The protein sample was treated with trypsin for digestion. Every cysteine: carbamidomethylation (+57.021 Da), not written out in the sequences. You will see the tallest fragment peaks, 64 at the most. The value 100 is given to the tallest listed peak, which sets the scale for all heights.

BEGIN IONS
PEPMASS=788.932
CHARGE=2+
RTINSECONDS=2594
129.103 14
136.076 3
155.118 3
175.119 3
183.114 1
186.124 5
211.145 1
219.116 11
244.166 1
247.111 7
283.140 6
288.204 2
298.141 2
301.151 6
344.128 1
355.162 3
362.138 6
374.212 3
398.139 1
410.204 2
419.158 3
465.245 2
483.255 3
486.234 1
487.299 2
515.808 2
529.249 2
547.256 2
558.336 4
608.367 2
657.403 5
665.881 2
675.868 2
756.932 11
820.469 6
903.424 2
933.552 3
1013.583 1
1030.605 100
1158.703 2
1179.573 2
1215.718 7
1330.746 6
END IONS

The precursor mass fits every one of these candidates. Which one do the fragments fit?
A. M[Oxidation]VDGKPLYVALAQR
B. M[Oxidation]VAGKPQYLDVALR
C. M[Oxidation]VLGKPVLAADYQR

M[Oxidation]VDGKPLYVALAQR, choice A.

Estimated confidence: almost certain, 99%
Fragment ions: 1030.605 (y9), 219.116 (a2), 756.932 (precursor-CH4SO++), 1215.718 (y11), 247.111 (b2), 1330.746 (y12), 362.138 (b3), 301.151 (internal DGK), 820.469 (y7), 186.124 (internal GK), 657.403 (y6), 558.336 (y5), 355.162 (b4-CH4SO), 136.076 (imm(Y)), 483.255 (b5-CH4SO), 933.552 (y8), 419.158 (b4), 374.212 (y3), 175.119 (y1), 547.256 (b5), 1158.703 (y10), 298.141 (b3-CH4SO), 515.808 (y9++), 608.367 (y11++), 903.424 (b8-NH3), 665.881 (y12++), 529.249 (b5-H2O), 487.299 (y4), 183.114 (b2-CH4SO), 1013.583 (y9-NH3), 344.128 (b3-H2O), 211.145 (internal PL)